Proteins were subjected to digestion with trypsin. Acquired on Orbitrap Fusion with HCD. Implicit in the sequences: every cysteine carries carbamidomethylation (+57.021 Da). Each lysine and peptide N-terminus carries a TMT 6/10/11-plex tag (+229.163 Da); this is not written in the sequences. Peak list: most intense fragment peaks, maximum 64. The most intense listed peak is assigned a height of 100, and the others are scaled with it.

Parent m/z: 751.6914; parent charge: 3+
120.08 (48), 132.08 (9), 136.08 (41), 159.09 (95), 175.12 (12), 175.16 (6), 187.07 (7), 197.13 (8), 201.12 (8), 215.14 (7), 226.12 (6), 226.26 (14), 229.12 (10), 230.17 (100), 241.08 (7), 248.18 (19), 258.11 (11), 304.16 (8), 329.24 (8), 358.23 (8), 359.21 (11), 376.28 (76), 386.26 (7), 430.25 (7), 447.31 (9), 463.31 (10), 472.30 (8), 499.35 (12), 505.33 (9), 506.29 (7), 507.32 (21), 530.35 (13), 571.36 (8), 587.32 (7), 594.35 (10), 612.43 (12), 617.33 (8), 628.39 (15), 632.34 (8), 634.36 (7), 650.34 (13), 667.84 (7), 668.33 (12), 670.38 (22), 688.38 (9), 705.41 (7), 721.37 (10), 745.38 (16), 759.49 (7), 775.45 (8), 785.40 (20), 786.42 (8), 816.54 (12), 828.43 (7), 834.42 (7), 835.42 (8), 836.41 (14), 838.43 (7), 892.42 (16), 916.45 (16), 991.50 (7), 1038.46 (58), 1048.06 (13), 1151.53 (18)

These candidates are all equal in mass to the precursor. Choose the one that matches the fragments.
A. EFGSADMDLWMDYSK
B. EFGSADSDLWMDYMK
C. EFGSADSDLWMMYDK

(B)

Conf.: 99%
Fragment assignments: whole tag (230.17), Imm-W (159.09), y1 (376.28), b8 (1038.46), Imm-F (120.08), Imm-Y (136.08), y3 (670.38), y2 (507.32), y4 (785.40), b9 (1151.53), y5 (916.45), b6 (836.41), b4 (650.34), b1 (359.21), internal-DL (229.12), b5 (721.37), internal-DL-CO (201.12), internal-AD (187.07), b2 (506.29)